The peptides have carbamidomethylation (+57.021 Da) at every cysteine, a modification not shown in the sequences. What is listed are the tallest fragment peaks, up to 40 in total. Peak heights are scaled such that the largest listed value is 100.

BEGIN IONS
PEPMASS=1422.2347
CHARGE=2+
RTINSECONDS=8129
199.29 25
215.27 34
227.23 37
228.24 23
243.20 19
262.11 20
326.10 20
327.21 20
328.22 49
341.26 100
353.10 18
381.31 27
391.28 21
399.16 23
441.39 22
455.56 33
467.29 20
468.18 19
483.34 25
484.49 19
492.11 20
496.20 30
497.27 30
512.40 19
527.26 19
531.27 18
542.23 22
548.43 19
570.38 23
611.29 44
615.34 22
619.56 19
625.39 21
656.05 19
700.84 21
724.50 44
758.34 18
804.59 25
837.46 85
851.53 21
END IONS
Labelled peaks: 262.11 [y2] | 496.20 [y4] | 611.29 [y5] | 724.50 [y6] | 227.23 [b2] | 341.26 [b3] | 625.39 [b6] | 199.29 [a2] | 483.34 [a5] | 837.46 [y7 or b8]
Ranking:
1. IINIGNPDNEASIQELATLLLDSFDK [0.90]
Mods: none; Chemical formula: C125H203N31O44; Theoretical neutral mass: 2842.4600 Da; Error: -1.8 ppm; Intensity explained: 39%; Bond coverage: 7 of 25; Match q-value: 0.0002

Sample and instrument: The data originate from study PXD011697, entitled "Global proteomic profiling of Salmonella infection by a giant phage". Conditions of this sample: organism: Salmonella enterica serovar Typhimurium; material: cells; medium: M9CA medium with glucose. The digesting enzyme was trypsin. Run on Orbitrap Fusion Lumos. Expect fragment mass errors of up to 0.5 m/z.